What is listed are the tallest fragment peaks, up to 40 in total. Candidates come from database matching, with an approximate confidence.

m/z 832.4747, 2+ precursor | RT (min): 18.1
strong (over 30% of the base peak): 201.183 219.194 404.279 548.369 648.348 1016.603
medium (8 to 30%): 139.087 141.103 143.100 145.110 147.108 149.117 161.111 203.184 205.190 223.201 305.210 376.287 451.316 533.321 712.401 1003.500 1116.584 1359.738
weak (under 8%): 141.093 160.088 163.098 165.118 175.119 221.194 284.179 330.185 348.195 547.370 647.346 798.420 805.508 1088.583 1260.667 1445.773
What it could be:
#1 (+304.21)-VEDPNSGLPK(+304.21) (99%)
Modified residues: an iTRAQ 8-plex tag on the N-terminus and an iTRAQ 8-plex tag on K10; Theoretical neutral mass: 1662.9402 Da; Cleavages seen: 7 of 9; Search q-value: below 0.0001; Measured neutral mass: 1662.935 Da; Residues whose order the peaks leave open: P4-N5, S6-G7
Peak annotations:
  305.210 cleaved tag
  376.287 a1
  404.279 b1
  451.316 y1
  533.321 b2
  548.369 y2
  648.348 b3
  805.508 y5
  1003.500 b7
  1016.603 y7
  1088.583 a8
  1116.584 b8
  1260.667 y9

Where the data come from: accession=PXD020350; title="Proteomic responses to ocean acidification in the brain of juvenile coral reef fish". Sample origin: Acanthochromis polyacanthus. Experimental condition: material: whole brain; time: juvenile, 5 weeks old; extract: protein, tryptic peptides, SCX fractionated; mixed channels: control and elevated CO2 (short-term, long-term, inter-generational) for sensitive and tolerant parental phenotypes. Proteolysis was carried out with trypsin. Tandem mass spectra were obtained on Q Exactive HF.